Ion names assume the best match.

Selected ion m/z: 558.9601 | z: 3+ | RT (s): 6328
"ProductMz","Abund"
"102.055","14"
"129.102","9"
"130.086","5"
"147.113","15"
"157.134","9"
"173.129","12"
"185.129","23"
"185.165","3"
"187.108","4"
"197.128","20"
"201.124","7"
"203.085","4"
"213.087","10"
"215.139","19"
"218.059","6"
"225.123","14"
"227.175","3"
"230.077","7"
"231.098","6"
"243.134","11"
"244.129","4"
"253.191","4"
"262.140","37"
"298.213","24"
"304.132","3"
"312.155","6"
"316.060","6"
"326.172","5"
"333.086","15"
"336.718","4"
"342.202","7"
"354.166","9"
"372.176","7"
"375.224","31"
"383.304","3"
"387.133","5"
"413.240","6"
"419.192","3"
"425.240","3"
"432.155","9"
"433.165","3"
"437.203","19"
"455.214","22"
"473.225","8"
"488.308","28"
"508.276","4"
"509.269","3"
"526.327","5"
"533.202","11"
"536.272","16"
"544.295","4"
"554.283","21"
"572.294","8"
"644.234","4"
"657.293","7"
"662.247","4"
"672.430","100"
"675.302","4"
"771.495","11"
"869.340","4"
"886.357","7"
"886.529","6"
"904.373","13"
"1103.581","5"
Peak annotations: 672.430 y6 | 262.140 y2 | 375.224 y3 | 488.308 y4 | 298.213 internal LAL | 185.129 internal LA | 455.214 b4-H2O | 554.283 b5-H2O | 215.139 a2 | 147.113 y1 | 333.086 internal CND | 102.055 a1 | 225.123 b2-H2O | 904.373 b8 | 173.129 internal TV-CO | 771.495 y7 | 243.134 b2 | 213.087 internal ET-H2O | 157.134 internal LA-CO | 432.155 internal VCND | 354.166 b3-H2O | 129.102 y1-H2O | 572.294 b5 | 473.225 b4 | 201.124 internal TV | 342.202 internal LLD | 886.357 b8-H2O | 657.293 b6-H2O | 230.077 internal ND | 372.176 b3 | 218.059 internal CN | 231.098 internal ET | 413.240 internal ALLD | 886.529 y8 | 1103.581 y10 | 130.086 y1-NH3 | 336.718 y6^2 | 675.302 b6 | 203.085 internal VC | 244.129 y2-H2O | 544.295 a5 | 304.132 internal TVC | 227.175 internal LL
First choice: ELETVCNDVLALLDK
P(correct): 0.99
Formula: C72H123N17O26S | Monoisotopic mass: 1673.8546 Da | Intensity explained: 81% | Backbone bonds with an ion: 12 of 14 | Source protein: 14-3-3 protein eta (Ywhah, P68510) | Residues: 92-106 | Organism: Mus musculus | Measured neutral mass: 1673.858 Da | Residues the ladder does not order: E1-L2, L10-A11

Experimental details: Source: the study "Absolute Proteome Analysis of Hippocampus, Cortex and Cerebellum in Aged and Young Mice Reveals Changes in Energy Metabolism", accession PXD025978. Species: Mus musculus. Recorded for this sample: strain: C57BL/10J; extract: SDS lysate, MED FASP LysC and trypsin digest. Protease for the digest: trypsin. The fragmentation method was HCD, and the measurements were made on Q Exactive HF.